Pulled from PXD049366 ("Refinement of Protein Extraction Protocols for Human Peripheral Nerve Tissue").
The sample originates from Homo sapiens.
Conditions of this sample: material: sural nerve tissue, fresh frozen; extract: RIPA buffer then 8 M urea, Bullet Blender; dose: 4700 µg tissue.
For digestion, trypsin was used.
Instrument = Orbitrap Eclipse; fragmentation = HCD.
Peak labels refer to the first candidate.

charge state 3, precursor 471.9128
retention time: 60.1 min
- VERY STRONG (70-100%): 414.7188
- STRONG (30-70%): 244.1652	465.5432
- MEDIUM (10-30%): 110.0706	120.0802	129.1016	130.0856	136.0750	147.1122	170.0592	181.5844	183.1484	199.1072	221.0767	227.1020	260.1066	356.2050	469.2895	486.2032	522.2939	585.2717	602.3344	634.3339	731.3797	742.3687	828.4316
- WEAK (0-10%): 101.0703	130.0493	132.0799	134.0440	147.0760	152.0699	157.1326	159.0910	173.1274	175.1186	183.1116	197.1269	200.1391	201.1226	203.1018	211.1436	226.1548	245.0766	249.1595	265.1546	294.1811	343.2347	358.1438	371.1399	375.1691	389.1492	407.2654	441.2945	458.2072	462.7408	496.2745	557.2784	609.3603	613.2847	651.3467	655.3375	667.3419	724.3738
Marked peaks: 101.0703 is Imm-Q, 110.0706 is Imm-H, 120.0802 is Imm-F, 130.0493 is y(1)-NH3+, 147.0760 is y(1)+, 356.2050 is b(3)+, 441.2945 is a(4)+, 469.2895 is b(4)+, 585.2717 is y(10)-NH3++, 634.3339 is b(11)++, 724.3738 is b(7)-H2O+
Putative peptide: RAQLADSFHLQQ
Certainty: 0.35
Observed mass: 1412.717 Da